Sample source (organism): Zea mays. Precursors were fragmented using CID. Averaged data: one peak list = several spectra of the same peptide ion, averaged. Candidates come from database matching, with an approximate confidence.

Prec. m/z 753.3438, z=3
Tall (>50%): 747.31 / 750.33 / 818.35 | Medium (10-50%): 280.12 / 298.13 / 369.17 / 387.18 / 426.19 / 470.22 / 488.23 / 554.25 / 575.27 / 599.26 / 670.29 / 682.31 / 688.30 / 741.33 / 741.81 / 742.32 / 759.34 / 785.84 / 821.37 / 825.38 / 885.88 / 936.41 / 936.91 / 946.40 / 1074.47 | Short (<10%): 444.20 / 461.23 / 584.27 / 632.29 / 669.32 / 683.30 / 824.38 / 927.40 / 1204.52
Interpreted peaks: 298.13 (b3-H2O), 369.17 (b4-H2O), 387.18 (b4), 426.19 (PAQE internal), 444.20 (y4-NH3), 461.23 (y4), 470.22 (b5-H2O), 488.23 (b5), 554.25 (PAQEQ internal), 575.27 (y5), 599.26 (b6-H2O), 632.29 (y6), 670.29 (b7-H2O), 682.31 (PAQEQQ internal), 683.30 (PAQEQQ internal M+1), 688.30 (b7), 741.33 (b8-H2O), 741.81 (y14-NH3++), 742.32 (y14-NH3++ M+1), 747.31 (y7), 750.33 (y14++), 759.34 (b8), 785.84 (y15++), 818.35 (y8), 821.37 (y16++), 885.88 (y17++), 936.41 (y18++), 936.91 (y18++ M+1), 946.40 (y9), 1074.47 (y10)
Peptide call: [Acetyl]-ATTATEAAPAQEQQAN[Deamidated]GNGEQK (0.98)
PTMs: acetylation on the N-terminus and deamidation on N16 | Formula: C90H144N28O40 | Explained intensity: 92% | Backbone bonds with an ion: 12 of 21 | Source protein: Caffeoyl-CoA O-methyltransferase 1 (CCOAOMT1, Q9XGD6) | Organism: Zea mays | Residues the ladder does not order: A1-A4, P9-E12, G19-K22